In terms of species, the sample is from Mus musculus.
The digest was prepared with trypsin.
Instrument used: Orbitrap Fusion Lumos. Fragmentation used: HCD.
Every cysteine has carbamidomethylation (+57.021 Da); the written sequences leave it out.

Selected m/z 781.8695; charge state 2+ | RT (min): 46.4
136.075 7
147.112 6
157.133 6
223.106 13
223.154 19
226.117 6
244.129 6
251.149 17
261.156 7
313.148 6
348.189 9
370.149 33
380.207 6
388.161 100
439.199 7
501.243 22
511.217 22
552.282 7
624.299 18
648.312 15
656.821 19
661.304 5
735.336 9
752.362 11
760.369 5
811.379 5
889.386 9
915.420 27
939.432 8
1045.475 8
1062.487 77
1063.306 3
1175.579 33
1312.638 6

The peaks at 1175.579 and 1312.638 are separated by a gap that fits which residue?
The observed gap, 137.059, agrees with the residue mass of histidine (H), 137.059.

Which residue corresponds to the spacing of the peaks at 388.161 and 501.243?
A difference of 113.082 is observed; it matches leucine or isoleucine (L/I), residue mass 113.084.

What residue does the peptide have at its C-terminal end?
K, that is, lysine.

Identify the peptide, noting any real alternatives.
SYHIFYQIM[Dioxidation]SNK (90%)

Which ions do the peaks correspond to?
388.16 = b3 | 1062.49 = y8 | 370.15 = b3-H2O | 1175.58 = y9 | 915.42 = y7 | 501.24 = b4 | 511.22 = y4 | 656.82 = y10^2 | 223.15 = int. HI-CO | 624.30 = y5 | 251.15 = int. HI | 648.31 = b5 | 223.11 = a2 | 752.36 = y6 | 348.19 = y3 | 735.34 = y6-NH3 | 1045.48 = y8-NH3 | 939.43 = b7 | 261.16 = y2 | 552.28 = int. IFYQ | 136.08 = imm(Y) | 439.20 = int. FYQ | 147.11 = y1 | 244.13 = y2-NH3 | 1312.64 = y10 | 811.38 = b6

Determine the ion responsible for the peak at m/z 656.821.
The peak at m/z 656.821 is the ion y10^2, which here means the last 10 residues (HIFYQIMSNK), charge 2+.

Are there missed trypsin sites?
Zero.